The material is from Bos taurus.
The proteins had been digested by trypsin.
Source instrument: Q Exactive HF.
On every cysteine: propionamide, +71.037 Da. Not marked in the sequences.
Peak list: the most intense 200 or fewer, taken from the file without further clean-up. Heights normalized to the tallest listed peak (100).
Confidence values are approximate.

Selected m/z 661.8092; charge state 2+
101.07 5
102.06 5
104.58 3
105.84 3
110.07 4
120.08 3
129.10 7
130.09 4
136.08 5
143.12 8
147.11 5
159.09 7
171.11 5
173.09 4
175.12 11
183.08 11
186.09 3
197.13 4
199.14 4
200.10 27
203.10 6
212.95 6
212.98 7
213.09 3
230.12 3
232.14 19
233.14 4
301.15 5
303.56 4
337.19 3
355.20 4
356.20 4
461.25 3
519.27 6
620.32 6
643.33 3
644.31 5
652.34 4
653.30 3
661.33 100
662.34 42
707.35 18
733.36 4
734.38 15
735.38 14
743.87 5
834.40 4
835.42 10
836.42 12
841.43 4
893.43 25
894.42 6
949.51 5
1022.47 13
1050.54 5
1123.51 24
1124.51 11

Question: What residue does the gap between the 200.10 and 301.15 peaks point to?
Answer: They sit 101.05 apart, and that matches threonine (T) (residue mass 101.05).

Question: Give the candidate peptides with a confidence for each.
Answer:
1. AQTEWSTGTWR, probability 99%

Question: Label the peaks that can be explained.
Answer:
- 175.12: y1
- 519.27: y4
- 620.32: y5
- 707.35: y6
- 893.43: y7
- 1022.47: y8
- 1123.51: y9
- 200.10: b2
- 301.15: b3
- 183.08: b2-NH3
- 653.30: p-NH3²⁺
- 230.12: internal-QT
- 101.07: Imm-Q
- 102.06: Imm-E
- 159.09: Imm-W
- 894.42: y7 iso1
- 1124.51: y9 iso1

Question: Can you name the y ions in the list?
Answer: y1, y4, y5, y6, y7, y8 and y9.

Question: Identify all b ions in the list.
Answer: b2 and b3.

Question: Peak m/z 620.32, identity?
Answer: Ion y5 is the peak at m/z 620.32: the last 5 residues (TGTWR), charge 1+.